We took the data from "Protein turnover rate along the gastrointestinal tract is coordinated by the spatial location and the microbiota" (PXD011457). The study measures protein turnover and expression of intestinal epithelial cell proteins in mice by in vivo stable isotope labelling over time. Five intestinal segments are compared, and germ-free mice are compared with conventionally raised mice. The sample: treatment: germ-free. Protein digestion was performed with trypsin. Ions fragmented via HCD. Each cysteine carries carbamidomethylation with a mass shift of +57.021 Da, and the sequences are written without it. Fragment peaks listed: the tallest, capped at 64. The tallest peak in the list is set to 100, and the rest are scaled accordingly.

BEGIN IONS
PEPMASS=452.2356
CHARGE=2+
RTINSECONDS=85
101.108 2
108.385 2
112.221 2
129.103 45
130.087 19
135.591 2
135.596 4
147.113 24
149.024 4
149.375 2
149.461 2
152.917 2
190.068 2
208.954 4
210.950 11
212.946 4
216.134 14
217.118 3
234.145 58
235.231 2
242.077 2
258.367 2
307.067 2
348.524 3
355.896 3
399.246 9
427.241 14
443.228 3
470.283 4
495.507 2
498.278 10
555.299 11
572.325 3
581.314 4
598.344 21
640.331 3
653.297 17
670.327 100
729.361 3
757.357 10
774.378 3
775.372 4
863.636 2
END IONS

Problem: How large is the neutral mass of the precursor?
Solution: With 1.00728 as the proton mass, (m/z − 1.00728) × 2 = 902.457 Da.

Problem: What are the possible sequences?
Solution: RGNVAGDSK - almost certain, 99%

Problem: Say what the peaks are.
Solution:
- 147.11: y1
- 234.15: y2
- 427.24: b4
- 498.28: b5
- 555.30: b6
- 670.33: b7
- 757.36: b8
- 129.10: y1-H2O
- 130.09: y1-NH3
- 216.13: y2-H2O
- 217.12: y2-NH3
- 653.30: b7-NH3
- 399.25: a4
- 470.28: a5
- 729.36: a8
- 443.23: p-H2O(2+)
- 101.11: imm K

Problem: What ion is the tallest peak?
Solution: m/z 670.327, ion b7, the first 7 residues (RGNVAGD), charge 1+.